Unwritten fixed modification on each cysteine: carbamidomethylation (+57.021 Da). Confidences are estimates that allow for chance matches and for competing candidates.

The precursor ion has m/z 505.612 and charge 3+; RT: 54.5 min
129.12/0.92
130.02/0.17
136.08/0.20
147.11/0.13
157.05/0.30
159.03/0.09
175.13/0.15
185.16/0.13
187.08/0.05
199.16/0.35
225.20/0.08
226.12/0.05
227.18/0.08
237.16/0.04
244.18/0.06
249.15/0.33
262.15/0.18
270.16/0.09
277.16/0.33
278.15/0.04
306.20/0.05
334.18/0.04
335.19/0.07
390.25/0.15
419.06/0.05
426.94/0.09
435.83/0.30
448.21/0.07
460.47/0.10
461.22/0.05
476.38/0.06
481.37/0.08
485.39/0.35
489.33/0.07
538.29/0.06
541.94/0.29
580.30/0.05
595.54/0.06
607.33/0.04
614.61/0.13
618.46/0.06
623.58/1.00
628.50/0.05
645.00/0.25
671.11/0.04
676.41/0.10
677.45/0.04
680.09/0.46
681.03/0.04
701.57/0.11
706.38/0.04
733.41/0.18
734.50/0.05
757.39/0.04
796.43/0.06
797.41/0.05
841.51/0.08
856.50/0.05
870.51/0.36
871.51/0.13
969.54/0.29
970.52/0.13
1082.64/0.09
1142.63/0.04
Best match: (+43.01)-IIYIVHDEVKDK
Estimated probability: 85%
Molecular formula: C69H111N17O21
Calculated monoisotopic mass: 1513.8140 Da
Protein: Proteasome subunit alpha type-3 (Psma3, O70435)
What each peak is:
129.12/0.92 <a1 or y1-H2O>
130.02/0.17 <?>
136.08/0.20 <imm(Y)>
147.11/0.13 <y1>
157.05/0.30 <b1>
159.03/0.09 <?>
175.13/0.15 <?>
185.16/0.13 <?>
187.08/0.05 <?>
199.16/0.35 <?>
225.20/0.08 <?>
226.12/0.05 <?>
227.18/0.08 <?>
237.16/0.04 <?>
244.18/0.06 <y2-H2O>
249.15/0.33 <?>
262.15/0.18 <y2>
270.16/0.09 <b2>
277.16/0.33 <?>
278.15/0.04 <?>
306.20/0.05 <?>
334.18/0.04 <?>
335.19/0.07 <?>
390.25/0.15 <y3>
419.06/0.05 <?>
426.94/0.09 <y7-H2O++>
435.83/0.30 <y7++>
448.21/0.07 <?>
460.47/0.10 <?>
461.22/0.05 <?>
476.38/0.06 <y8-H2O++>
481.37/0.08 <?>
485.39/0.35 <y8++>
489.33/0.07 <y4>
538.29/0.06 <?>
541.94/0.29 <y9++>
580.30/0.05 <?>
595.54/0.06 <?>
607.33/0.04 <?>
614.61/0.13 <?>
618.46/0.06 <?>
623.58/1.00 <y10++>
628.50/0.05 <?>
645.00/0.25 <?>
671.11/0.04 <?>
676.41/0.10 <?>
677.45/0.04 <?>
680.09/0.46 <y11++>
681.03/0.04 <?>
701.57/0.11 <?>
706.38/0.04 <?>
733.41/0.18 <y6>
734.50/0.05 <y6 M+1>
757.39/0.04 <?>
796.43/0.06 <?>
797.41/0.05 <?>
841.51/0.08 <?>
856.50/0.05 <?>
870.51/0.36 <y7>
871.51/0.13 <y7 M+1>
969.54/0.29 <y8>
970.52/0.13 <y8 M+1>
1082.64/0.09 <y9>
1142.63/0.04 <?>

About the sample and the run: This sample is of Mus musculus origin. The digest was prepared with trypsin. The instrument in this experiment was Orbitrap Fusion ETD; ions were fragmented by HCD. The fragment scans are low resolution (about ±0.5 m/z).